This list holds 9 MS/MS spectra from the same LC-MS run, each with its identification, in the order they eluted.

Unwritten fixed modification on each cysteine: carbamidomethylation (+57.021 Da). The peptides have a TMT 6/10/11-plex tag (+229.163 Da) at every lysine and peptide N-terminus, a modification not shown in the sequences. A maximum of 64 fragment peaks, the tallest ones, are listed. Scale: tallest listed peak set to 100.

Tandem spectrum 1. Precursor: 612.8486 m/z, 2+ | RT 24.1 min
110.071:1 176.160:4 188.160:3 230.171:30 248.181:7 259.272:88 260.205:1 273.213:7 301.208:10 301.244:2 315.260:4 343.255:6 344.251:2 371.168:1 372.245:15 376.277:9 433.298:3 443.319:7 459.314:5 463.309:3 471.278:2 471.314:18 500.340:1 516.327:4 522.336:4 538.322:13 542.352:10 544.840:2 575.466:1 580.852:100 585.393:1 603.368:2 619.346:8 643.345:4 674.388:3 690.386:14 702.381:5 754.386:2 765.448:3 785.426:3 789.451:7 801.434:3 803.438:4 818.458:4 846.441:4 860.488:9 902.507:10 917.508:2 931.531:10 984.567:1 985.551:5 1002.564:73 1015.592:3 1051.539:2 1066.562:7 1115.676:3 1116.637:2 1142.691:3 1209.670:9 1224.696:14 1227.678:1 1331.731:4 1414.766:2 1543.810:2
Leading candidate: AAVACM[Oxidation]K (confidence 90%)
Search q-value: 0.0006 | Neutral mass: 1223.683 Da | Order not shown by the fragments: none
What each peak is:
mz,ion
230.171,intact tag
273.213,a1
301.208,b1
344.251,a2
372.245,b2
376.277,y1
443.319,a3
459.314,y2-CH4SO
471.314,b3
542.352,b4
580.852,prec-CH4SO(2+)
619.346,y3-CH4SO
674.388,a5
690.386,y4-CH4SO
702.381,b5
754.386,y4
789.451,y5-CH4SO
860.488,y6-CH4SO

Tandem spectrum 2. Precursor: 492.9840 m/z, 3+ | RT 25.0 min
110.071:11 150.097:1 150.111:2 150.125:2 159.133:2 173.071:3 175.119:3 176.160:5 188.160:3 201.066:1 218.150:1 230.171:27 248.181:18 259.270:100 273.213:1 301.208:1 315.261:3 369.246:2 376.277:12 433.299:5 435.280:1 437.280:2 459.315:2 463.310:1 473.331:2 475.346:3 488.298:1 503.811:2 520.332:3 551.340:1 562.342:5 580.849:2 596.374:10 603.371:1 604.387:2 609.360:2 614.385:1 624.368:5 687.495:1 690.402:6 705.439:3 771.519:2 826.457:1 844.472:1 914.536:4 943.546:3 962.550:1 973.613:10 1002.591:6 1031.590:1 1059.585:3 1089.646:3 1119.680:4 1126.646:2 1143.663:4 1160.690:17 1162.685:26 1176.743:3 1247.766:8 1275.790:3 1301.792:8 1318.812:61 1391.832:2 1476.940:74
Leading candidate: ANKTEVK (confidence 90%)
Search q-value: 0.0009 | Neutral mass: 1475.930 Da | Order not shown by the fragments: N2-K3
What each peak is:
mz,ion
230.171,intact tag
273.213,a1
301.208,b1
376.277,y1
437.280,b4(2+)
475.346,y2
551.340,b6(2+)
604.387,y3
705.439,y4
1002.591,b5
1176.743,y6
1476.940,prec

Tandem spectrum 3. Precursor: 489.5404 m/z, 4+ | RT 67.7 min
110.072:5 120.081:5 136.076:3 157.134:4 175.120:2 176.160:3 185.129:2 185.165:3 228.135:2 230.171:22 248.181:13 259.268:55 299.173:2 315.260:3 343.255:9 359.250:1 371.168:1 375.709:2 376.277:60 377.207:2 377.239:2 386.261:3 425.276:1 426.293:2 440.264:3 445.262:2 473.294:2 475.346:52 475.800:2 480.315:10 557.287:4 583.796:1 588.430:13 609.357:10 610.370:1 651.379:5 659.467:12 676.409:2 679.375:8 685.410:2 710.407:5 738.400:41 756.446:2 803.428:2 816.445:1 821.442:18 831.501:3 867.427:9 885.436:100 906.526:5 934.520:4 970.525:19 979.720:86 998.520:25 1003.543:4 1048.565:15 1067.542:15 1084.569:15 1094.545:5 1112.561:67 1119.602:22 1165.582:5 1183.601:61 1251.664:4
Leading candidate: IHEEM[Oxidation]INALAIVK (confidence 99%)
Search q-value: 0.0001 | Neutral mass: 1954.132 Da | Order not shown by the fragments: none
What each peak is:
mz,ion
110.072,immonium H
157.134,internal-AL-CO
185.129,internal-AL
228.135,internal-IN
230.171,intact tag
299.173,internal-INA
315.260,a1
343.255,b1
359.250,y1-NH3
376.277,y1
475.346,y2
480.315,b2
583.796,b8-NH3(2+)
588.430,y3
609.357,b3
659.467,y4
710.407,a4
738.400,b4
821.442,b5-CH4SO
867.427,b5-H2O
885.436,b5
934.520,b6-CH4SO
970.525,a6
998.520,b6
1048.565,b7-CH4SO
1084.569,a7
1094.545,b7-H2O
1112.561,b7
1119.602,b8-CH4SO
1165.582,b8-H2O
1183.601,b8

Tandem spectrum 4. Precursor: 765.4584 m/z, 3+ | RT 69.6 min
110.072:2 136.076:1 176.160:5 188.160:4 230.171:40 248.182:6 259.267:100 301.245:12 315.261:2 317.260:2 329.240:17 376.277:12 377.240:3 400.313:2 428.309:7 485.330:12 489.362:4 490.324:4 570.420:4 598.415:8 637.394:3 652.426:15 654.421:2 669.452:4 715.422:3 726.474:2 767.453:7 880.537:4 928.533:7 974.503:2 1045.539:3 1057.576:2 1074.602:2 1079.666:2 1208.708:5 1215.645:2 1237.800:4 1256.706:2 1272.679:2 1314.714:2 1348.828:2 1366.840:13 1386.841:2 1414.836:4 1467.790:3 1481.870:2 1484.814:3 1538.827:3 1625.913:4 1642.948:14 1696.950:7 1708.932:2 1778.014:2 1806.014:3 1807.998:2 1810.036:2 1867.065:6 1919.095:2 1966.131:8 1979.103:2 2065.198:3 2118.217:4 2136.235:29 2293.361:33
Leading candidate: VVGIAGSDEKIDYLK (confidence 99%)
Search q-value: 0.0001 | Neutral mass: 2293.353 Da | Order not shown by the fragments: none
What each peak is:
mz,ion
136.076,immonium Y
230.171,intact tag
301.245,a1
329.240,b1
376.277,y1
400.313,a2
428.309,b2
485.330,b3
489.362,y2
570.420,a4
598.415,b4
652.426,y3
669.452,b5
715.422,internal-DEKI
726.474,b6
767.453,y4
880.537,y5
928.533,b8
1057.576,b9
1237.800,y6
1348.828,y7-H2O
1366.840,y7
1386.841,a10
1414.836,b10
1481.870,y8
1625.913,y10
1642.948,b12
1696.950,y11
1778.014,a13
1806.014,b13
1810.036,y12
1867.065,y13
1919.095,b14
1966.131,y14

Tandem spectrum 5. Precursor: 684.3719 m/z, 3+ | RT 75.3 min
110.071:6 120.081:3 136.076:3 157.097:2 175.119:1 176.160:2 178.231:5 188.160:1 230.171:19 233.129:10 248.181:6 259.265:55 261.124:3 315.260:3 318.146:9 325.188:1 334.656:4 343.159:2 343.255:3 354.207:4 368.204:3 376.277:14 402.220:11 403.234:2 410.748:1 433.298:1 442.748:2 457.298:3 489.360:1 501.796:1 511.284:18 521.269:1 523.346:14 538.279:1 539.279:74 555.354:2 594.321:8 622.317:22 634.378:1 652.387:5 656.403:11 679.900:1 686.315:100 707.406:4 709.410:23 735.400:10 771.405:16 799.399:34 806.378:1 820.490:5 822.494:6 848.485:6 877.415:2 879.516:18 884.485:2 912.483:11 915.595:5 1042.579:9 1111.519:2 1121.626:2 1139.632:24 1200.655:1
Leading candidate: GDHM[Oxidation]LLPYGLGEFK (confidence 99%)
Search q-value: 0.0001 | Neutral mass: 2050.094 Da | Order not shown by the fragments: G1-D2
What each peak is:
mz,ion
110.071,immonium H
120.081,immonium F
136.076,immonium Y
230.171,intact tag
233.129,internal-PY-CO
261.124,internal-PY
318.146,internal-PYG
334.656,b4-H2O(2+)
376.277,y1
402.220,b2
403.234,y5-NH3(2+)
511.284,a3
521.269,b3-H2O
523.346,y2
539.279,b3
622.317,b4-CH4SO
634.378,y3-H2O
652.387,y3
686.315,b4
709.410,y4
735.400,b5-CH4SO
771.405,a5
799.399,b5
822.494,y5
848.485,b6-CH4SO
879.516,y6
884.485,a6
912.483,b6
1042.579,y7
1121.626,y8-H2O
1139.632,y8

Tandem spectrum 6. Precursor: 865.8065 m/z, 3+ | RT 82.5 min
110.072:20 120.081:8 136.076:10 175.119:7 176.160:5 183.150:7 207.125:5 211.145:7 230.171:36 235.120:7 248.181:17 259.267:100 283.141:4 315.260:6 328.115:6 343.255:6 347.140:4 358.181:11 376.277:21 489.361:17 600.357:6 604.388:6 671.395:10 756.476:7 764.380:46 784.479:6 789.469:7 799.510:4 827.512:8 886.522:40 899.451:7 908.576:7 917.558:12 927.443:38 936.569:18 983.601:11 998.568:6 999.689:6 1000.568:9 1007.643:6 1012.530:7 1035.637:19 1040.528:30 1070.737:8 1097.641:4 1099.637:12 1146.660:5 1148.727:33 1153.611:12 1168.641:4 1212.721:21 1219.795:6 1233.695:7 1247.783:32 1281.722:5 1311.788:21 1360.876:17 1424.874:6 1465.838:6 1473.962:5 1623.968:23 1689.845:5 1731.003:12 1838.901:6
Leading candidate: SFGQDYIIPIM[Oxidation]AQPGQDLK (confidence 90%)
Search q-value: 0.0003 | Neutral mass: 2594.398 Da | Order not shown by the fragments: S1-D5, P9-Q13, G15-Q16
What each peak is:
mz,ion
120.081,immonium F
136.076,immonium Y
230.171,intact tag
283.141,internal-QPG
347.140,internal-M[Oxidation]AQ
358.181,internal-PIM[Oxidation]
376.277,y1
489.361,y2
604.388,y3
764.380,b5
789.469,y5
886.522,y6
899.451,a6
927.443,b6
1012.530,a7
1040.528,b7
1153.611,b8

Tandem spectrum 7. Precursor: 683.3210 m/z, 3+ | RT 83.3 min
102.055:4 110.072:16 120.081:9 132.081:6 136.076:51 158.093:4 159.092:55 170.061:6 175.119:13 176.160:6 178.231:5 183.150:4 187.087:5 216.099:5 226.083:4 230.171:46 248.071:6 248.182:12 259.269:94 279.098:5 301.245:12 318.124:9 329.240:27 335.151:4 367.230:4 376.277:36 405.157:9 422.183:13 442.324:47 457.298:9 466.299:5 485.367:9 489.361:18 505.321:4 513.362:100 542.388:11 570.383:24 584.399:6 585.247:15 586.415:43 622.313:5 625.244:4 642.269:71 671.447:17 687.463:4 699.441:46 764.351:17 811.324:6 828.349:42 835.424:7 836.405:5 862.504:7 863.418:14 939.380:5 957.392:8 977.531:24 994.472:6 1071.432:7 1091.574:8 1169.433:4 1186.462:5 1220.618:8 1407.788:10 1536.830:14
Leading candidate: VLAWYDNEWGYSCR (confidence 99%)
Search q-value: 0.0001 | Neutral mass: 2046.941 Da | Order not shown by the fragments: none
What each peak is:
mz,ion
102.055,immonium E
136.076,immonium Y
158.093,y1-NH3
159.092,immonium W
175.119,y1
230.171,intact tag
248.071,internal-SC
279.098,internal-YD
301.245,a1
318.124,y2-NH3
329.240,b1
335.151,y2
405.157,y3-NH3
422.183,y3
442.324,b2
485.367,a3
513.362,b3
585.247,y4
625.244,y5-NH3
642.269,y5
671.447,a4
699.441,b4
811.324,y6-NH3
828.349,y6
862.504,b5
939.380,y7-H2O
957.392,y7
977.531,b6
1071.432,y8
1091.574,b7
1169.433,y9-NH3
1186.462,y9
1220.618,b8

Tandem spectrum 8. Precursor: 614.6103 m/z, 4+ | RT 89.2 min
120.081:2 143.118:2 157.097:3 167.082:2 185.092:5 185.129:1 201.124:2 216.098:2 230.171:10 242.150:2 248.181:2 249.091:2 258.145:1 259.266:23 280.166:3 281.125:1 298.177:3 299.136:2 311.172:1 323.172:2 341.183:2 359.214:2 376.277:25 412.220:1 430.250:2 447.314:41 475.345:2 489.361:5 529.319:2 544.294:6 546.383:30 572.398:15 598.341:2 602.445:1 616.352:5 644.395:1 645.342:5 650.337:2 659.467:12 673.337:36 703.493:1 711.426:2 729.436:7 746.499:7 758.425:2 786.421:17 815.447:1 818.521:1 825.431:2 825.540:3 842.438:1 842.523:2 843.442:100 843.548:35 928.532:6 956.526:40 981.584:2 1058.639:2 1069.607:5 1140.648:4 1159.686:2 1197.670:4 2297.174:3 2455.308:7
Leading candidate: EANELGILAGVTTNPSLVAK (confidence 99%)
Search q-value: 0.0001 | Neutral mass: 2454.412 Da | Order not shown by the fragments: T13-N14
What each peak is:
mz,ion
157.097,internal-GV
167.082,internal-PS-H2O
185.092,internal-PS
185.129,internal-LA
201.124,internal-VT
216.098,internal-TN
230.171,intact tag
242.150,internal-LAG
258.145,internal-GVT
280.166,internal-PSL-H2O
281.125,internal-NPS-H2O
298.177,internal-PSL
299.136,internal-NPS
359.214,b1
376.277,y1
412.220,internal-NPSL
430.250,b2
447.314,y2
544.294,b3
546.383,y3
645.342,a4
659.467,y4
673.337,b4
746.499,y5
758.425,a5
786.421,b5
815.447,a6
825.431,b6-H2O
825.540,y6-H2O
843.442,b6
843.548,y6
928.532,a7
956.526,b7
1058.639,y8
1069.607,b8
1140.648,b9
1159.686,y9
1197.670,b10

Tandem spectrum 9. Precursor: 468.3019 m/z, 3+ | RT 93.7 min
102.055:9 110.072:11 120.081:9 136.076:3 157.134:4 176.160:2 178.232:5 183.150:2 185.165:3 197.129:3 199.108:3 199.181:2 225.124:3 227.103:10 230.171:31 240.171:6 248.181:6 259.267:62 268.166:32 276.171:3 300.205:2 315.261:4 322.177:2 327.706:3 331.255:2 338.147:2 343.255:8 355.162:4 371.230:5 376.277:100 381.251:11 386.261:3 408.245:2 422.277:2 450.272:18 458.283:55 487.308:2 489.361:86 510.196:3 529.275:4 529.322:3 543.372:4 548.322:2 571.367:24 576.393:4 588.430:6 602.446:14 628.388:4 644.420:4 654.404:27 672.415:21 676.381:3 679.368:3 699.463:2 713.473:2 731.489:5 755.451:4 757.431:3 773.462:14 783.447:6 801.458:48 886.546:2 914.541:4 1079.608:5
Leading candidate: IDLTELLK (confidence 99%)
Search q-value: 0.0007 | Neutral mass: 1401.884 Da | Order not shown by the fragments: none
What each peak is:
mz,ion
102.055,immonium E
230.171,intact tag
315.261,a1
343.255,b1
376.277,y1
458.283,b2
489.361,y2
543.372,a3
571.367,b3
602.446,y3
644.420,a4
654.404,b4-H2O
672.415,b4
713.473,y4-H2O
731.489,y4
773.462,a5
783.447,b5-H2O
801.458,b5
886.546,a6
914.541,b6

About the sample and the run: The sample derives from Bacillus subtilis PY79. Experimental condition: strain: PY79; material: mature spores; extract: high pH reversed-phase peptide fraction; fraction: 5. Protease used: trypsin. Source instrument: Orbitrap Fusion.